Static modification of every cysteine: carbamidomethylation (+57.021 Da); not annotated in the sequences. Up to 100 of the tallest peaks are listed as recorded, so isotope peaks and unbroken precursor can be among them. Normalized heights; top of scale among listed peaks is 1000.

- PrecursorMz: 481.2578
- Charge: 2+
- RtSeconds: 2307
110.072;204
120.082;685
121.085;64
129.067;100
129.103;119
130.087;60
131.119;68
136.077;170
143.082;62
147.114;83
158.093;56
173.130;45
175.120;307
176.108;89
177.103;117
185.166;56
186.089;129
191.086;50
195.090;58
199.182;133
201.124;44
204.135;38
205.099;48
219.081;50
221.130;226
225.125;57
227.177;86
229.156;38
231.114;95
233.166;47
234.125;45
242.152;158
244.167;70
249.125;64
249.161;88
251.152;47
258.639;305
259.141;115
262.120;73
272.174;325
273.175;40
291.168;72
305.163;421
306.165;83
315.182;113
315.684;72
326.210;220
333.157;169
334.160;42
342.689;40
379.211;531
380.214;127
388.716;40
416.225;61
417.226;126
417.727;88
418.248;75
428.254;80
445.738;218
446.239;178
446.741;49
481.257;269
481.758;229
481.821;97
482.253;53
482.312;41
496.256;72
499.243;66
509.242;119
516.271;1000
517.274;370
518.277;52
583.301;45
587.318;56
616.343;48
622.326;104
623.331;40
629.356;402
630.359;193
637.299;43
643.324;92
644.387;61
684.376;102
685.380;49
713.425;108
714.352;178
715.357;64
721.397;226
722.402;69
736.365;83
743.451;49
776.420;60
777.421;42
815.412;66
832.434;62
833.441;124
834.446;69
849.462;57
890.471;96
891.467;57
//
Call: AGGFIHGFR
Estimated probability: 99%
Alternative assignments: none close
Modifications: none
Chemical formula: C45H64N14O10
Calculated mass: 960.4930 Da
Matched intensity: 61%
Bonds covered: 7 of 8
From protein: FAD-dependent oxidoreductase domain-containing protein 2 (FOXRED2, Q8IWF2)
Protein positions: 395-403
Species: Homo sapiens
Order not shown by the fragments: G7-F8
What each peak is: 175.12 = y1 +R; 379.21 = y3 +GF; 516.27 = y4 +H; 258.64 = y4^2; 629.36 = y5 +I; 315.18 = y5^2; 776.42 = y6 +F; 388.72 = y6^2; 833.44 = y7 +G; 417.23 = y7^2; 890.47 = y8 +G; 445.74 = y8^2; 129.07 = b2 +AG; 186.09 = b3 +G; 333.16 = b4 +F; 583.30 = b6 +IH; 305.16 = y2-NH3; 499.24 = y4-NH3; 158.09 = a3; 481.26 = p^2; 177.10 = int GF-CO; 195.09 = int HG; 205.10 = int GF; 251.15 = int IH; 262.12 = int GGF; 110.07 = Imm-H; 120.08 = Imm-F; 121.09 = Imm-F iso1; 259.14 = y4^2 iso1; 306.17 = y2-NH3 iso1; 315.68 = y5^2 iso1; 334.16 = b4 iso1; 380.21 = y3 iso1; 417.73 = y7^2 iso1; 446.24 = y8^2 iso1; 446.74 = y8^2 iso2; 481.76 = p^2 iso1; 517.27 = y4 iso1; 518.28 = y4 iso2; 630.36 = y5 iso1; 777.42 = y6 iso1; 834.45 = y7 iso1; 891.47 = y8 iso1

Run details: Sample organism: Homo sapiens. Fragmentation = HCD.